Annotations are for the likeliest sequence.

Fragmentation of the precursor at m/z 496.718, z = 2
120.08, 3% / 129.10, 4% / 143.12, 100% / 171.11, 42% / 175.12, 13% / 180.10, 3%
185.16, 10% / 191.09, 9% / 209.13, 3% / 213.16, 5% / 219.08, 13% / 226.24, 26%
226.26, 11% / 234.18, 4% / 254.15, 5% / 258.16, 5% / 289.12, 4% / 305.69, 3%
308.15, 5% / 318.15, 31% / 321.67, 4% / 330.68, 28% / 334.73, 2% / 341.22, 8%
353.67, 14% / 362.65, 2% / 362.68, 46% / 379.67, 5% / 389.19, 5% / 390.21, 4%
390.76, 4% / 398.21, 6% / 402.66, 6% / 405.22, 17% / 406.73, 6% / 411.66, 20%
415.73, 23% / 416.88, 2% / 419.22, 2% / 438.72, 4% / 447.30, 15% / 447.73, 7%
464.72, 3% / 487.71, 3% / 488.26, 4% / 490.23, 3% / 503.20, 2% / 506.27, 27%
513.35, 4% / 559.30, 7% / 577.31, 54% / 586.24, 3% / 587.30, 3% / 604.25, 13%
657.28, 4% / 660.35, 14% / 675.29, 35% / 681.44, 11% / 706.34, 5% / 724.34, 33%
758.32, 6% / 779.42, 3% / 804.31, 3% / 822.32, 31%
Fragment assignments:
  175.12 y1 +R
  503.20 y3 +FT[Phospho]
  604.25 y4 +T
  675.29 y5 +A
  822.32 y6 +M[Oxidation]
  411.66 y6(2+)
  171.11 b2 +GI
  318.15 b3 +M[Oxidation]
  389.19 b4 +A
  490.23 b5 +T
  258.16 y2-H3PO4
  405.22 y3-H3PO4
  506.27 y4-H3PO4
  586.24 y4-H2O
  577.31 y5-H3PO4
  657.28 y5-H2O
  724.34 y6-H3PO4
  758.32 y6-CH4SO
  804.31 y6-H2O
  362.68 y6-H3PO4(2+)
  379.67 y6-CH4SO(2+)
  402.66 y6-H2O(2+)
  419.22 y7-H3PO4(2+)
  254.15 b3-CH4SO
  143.12 a2
  447.73 p-H3PO4(2+)
  464.72 p-CH4SO(2+)
  487.71 p-H2O(2+)
  191.09 M[Oxidation]A-CO internal
  219.08 M[Oxidation]A internal
  120.08 F immonium
Best match: GIM[Oxidation]ATFT[Phospho]R (99%)
Formula: C39H66N11O15PS; Monoisotopic mass: 991.4198 Da; Matched intensity: 69%; Bond coverage: 5 of 7

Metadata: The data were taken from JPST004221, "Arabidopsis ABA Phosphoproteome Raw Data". Species: Arabidopsis thaliana. Conditions of this sample: strain: Col-0; genotype: wild type; material: root; treatment: abscisic acid (ABA); dose: 50 µM; time: 0 min; extract: phosphopeptide enrichment (HAMMOC). Protease used: trypsin. The instrument in this experiment was Q Exactive; ions were fragmented by HCD.